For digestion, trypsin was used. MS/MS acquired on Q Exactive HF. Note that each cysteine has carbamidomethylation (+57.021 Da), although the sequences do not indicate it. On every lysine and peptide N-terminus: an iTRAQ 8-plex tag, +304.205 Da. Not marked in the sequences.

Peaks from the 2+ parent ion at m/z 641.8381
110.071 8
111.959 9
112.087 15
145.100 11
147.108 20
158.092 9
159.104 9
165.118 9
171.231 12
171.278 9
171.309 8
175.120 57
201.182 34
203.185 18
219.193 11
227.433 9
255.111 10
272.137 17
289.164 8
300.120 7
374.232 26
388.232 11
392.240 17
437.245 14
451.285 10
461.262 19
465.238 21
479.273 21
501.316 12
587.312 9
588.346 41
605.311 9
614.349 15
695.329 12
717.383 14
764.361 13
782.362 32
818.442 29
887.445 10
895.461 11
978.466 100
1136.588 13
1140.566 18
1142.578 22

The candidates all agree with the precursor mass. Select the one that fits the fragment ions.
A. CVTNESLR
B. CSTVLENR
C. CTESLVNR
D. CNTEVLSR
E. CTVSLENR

C - CTESLVNR.

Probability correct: 0.99
Ion assignments: {"175.12": "y1", "588.35": "y5", "782.36": "b4", "818.44": "y7", "465.24": "b1", "272.14": "y2-NH3", "112.09": "Imm-R-NH3", "437.25": "a1", "717.38": "y6", "764.36": "b4-H2O", "501.32": "y4", "695.33": "b3", "388.23": "y3", "895.46": "b5", "158.09": "y1-NH3", "289.16": "y2"}